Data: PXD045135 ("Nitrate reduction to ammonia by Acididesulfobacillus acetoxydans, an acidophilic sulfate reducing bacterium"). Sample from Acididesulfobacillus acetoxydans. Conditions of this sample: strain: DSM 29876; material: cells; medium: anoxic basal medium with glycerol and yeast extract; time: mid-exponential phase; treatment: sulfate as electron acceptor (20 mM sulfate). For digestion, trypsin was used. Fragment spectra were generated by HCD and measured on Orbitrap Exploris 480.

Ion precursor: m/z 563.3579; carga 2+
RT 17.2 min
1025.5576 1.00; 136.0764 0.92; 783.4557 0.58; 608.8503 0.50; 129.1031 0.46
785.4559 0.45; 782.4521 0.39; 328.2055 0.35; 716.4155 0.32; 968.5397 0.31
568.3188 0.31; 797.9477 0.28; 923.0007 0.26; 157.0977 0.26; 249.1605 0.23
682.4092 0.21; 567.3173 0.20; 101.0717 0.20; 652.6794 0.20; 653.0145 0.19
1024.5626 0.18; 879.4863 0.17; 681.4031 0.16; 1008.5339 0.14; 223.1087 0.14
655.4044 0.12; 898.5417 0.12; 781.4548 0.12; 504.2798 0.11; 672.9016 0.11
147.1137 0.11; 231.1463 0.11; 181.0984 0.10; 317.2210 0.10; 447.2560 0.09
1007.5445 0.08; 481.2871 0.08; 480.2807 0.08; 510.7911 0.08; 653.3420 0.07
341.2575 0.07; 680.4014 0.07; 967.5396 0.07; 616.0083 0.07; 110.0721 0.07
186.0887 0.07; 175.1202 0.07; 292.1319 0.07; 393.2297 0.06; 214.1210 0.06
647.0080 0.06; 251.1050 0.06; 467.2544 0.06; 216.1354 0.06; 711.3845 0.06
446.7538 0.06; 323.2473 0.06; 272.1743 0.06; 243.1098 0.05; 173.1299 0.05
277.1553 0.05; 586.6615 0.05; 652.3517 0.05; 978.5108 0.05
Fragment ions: 175.12 is y1 +R, 785.46 is y7, 393.23 is y7^2, 898.54 is y8 +I, 341.26 is b3 +KVI, 323.25 is b3-18
Best match: KVIPLSEAIR
Estimated confidence: good, 90%
Close rivals: none in contention
Modified residues: none
Mass error: +8.4 ppm
Source protein: 3-oxoadipate CoA-transferase subunit A (DEACI_1434, A0A8S0XBD6)
Taxon: Acididesulfobacillus acetoxydans
Order taken from the database: K1-V2, P4-I9
Likely interfering peptide: VGGQTISYGLK, 2+, precursor 561.81. Ions: 147.11 is y1, 157.10 is b2, 214.12 is b3, 317.22 is y3, 567.32 is y5, 680.40 is y6, 781.45 is y7